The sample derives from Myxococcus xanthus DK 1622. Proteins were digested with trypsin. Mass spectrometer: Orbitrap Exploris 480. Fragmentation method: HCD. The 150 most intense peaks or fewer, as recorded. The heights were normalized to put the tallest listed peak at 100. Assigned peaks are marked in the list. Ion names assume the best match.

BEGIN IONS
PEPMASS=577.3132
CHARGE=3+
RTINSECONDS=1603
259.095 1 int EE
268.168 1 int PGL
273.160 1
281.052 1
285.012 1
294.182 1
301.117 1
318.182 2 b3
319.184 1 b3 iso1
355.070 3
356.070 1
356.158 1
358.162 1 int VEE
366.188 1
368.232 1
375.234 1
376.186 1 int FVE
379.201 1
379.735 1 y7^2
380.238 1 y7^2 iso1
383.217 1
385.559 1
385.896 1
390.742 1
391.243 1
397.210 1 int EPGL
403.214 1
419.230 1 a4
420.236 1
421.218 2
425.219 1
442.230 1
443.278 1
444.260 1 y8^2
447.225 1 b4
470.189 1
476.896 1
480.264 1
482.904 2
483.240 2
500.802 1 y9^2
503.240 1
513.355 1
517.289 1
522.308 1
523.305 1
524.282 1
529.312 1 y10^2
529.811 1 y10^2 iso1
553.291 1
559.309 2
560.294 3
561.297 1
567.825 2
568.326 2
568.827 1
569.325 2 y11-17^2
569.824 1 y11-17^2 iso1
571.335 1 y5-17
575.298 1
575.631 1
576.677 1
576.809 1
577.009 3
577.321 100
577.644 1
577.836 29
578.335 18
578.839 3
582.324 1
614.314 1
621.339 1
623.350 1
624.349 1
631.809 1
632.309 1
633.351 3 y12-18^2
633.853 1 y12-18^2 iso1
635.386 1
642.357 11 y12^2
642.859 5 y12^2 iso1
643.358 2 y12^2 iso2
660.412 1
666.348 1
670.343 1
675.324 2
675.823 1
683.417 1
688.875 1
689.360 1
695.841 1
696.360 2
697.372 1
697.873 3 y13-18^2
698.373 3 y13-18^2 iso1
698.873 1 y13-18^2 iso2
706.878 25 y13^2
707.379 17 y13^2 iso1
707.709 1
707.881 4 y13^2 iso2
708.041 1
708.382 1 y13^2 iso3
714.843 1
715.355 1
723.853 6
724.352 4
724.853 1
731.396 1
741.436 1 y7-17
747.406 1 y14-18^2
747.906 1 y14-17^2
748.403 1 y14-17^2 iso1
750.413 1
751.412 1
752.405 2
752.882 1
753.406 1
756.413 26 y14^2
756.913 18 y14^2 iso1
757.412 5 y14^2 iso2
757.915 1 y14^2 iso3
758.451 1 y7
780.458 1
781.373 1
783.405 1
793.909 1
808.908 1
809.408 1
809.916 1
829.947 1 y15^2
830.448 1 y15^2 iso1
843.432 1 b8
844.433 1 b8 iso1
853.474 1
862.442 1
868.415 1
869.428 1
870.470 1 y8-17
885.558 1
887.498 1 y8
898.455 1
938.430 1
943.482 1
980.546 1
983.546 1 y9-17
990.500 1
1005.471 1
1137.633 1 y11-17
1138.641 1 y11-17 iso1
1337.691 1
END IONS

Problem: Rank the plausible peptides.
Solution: AFVEEPGLEGLGSLRR (prob. 99%)

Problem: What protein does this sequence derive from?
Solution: Non-ribosomal peptide synthetase/polyketide synthase (MXAN_3779, Q1D5W2), residues 1403 to 1418.